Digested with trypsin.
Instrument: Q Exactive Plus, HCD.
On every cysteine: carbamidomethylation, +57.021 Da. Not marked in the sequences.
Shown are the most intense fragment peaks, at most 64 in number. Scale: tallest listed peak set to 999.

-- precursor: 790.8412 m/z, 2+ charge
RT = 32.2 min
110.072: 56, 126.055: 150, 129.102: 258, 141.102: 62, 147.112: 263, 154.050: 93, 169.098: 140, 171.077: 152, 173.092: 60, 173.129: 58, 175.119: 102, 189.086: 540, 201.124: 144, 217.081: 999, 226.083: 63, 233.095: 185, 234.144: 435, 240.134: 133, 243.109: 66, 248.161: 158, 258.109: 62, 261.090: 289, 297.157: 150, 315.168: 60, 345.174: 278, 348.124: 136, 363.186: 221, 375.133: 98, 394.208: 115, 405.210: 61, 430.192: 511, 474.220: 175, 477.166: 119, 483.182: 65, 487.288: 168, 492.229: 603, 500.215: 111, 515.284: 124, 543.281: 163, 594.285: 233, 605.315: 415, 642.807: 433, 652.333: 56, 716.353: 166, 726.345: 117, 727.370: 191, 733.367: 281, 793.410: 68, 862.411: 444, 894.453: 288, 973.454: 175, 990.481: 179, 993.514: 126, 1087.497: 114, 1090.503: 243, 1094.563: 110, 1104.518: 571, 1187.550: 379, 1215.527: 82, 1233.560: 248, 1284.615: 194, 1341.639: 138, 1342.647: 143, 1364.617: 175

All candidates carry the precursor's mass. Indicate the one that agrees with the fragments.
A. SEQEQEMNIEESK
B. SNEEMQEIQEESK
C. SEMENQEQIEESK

The peptide is SEMENQEQIEESK (C).

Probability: 99%
Annotation:
129.102 → y1-H2O
147.112 → y1
189.086 → a2
217.081 → b2
233.095 → internal-EM-CO
234.144 → y2
243.109 → internal-NQ
258.109 → internal-QE
261.090 → internal-EM
345.174 → y3-H2O
348.124 → b3
363.186 → y3
375.133 → internal-MEN
474.220 → y4-H2O
477.166 → b4
492.229 → y4
605.315 → y5
716.353 → y6-NH3
733.367 → y6
862.411 → y7
973.454 → y8-NH3
990.481 → y8
1087.497 → y9-NH3
1104.518 → y9
1233.560 → y10